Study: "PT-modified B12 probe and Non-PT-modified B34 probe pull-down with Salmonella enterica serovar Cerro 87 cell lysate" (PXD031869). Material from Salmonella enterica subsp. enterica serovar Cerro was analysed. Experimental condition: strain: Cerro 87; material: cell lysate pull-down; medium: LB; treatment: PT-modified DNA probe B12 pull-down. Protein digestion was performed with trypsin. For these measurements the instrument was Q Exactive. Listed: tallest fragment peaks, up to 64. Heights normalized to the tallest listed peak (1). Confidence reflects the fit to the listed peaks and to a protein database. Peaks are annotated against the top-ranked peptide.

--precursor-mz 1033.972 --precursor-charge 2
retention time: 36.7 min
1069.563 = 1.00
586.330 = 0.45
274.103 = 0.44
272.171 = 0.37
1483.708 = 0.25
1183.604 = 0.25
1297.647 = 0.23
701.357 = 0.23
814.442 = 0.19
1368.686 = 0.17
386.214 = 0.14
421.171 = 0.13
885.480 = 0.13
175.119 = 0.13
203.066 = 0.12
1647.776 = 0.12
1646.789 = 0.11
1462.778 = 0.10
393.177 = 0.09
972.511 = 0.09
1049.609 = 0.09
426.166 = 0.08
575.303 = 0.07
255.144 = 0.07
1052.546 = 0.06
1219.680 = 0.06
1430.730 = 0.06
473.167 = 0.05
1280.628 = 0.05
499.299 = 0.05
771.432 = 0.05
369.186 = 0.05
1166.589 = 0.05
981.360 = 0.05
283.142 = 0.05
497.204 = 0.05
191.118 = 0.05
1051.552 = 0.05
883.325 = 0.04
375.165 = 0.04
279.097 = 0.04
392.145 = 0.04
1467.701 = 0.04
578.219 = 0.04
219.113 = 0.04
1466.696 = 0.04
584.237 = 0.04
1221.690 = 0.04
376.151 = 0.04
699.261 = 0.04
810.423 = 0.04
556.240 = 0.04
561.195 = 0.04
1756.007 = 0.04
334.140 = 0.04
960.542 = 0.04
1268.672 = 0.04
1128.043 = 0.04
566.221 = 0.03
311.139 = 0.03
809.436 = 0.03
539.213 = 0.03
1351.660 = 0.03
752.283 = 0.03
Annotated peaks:
- y(1) +R, 175.119
- y(2) +P, 272.171
- y(3) +N, 386.214
- y(4) +L, 499.299
- y(5) +S, 586.330
- y(6) +D, 701.357
- y(7) +L, 814.442
- y(8) +A, 885.480
- y(9) +S, 972.511
- y(10) +P, 1069.563
- y(11) +N, 1183.604
- y(12) +N, 1297.647
- y(13) +A, 1368.686
- y(14) +D, 1483.708
- y(15) +Y, 1646.789
- b(2) +SD, 203.066
- b(3) +A, 274.103
- b(4) +F, 421.171
- b(5) +Y, 584.237
- b(6) +D, 699.261
- y(2)-NH3, 255.144
- y(3)-NH3, 369.186
- y(10)-H2O, 1051.552
- y(10)-NH3, 1052.546
- y(11)-NH3, 1166.589
- y(12)-NH3, 1280.628
- y(13)-NH3, 1351.660
- y(14)-NH3, 1466.696
- b(5)-H2O, 566.221
- b(7)-H2O, 752.283
- b(9)-NH3, 981.360
- a(4), 393.177
- a(5), 556.240
- int(AF-CO), 191.118
- int(AF), 219.113
- int(YD), 279.097
- int(FY-CO), 283.142
- int(FY), 311.139
- int(DAF), 334.140
- int(FYD), 426.166
- int(DAFY), 497.204
- y(14)-NH3 M+1, 1467.701
Ranking: {"SDAFYDANNPSALDSLNPR": 0.99}
Modifications: none | Cleavages seen: 17 of 18 | From protein: DeoR family transcriptional regulator (A6E75_21895, A0A2T9Q3G4) | Position in protein: 152-170 | Protein's organism: Salmonella enterica | Precursor neutral mass: 2065.929 Da | Order not shown by the fragments: S1-D2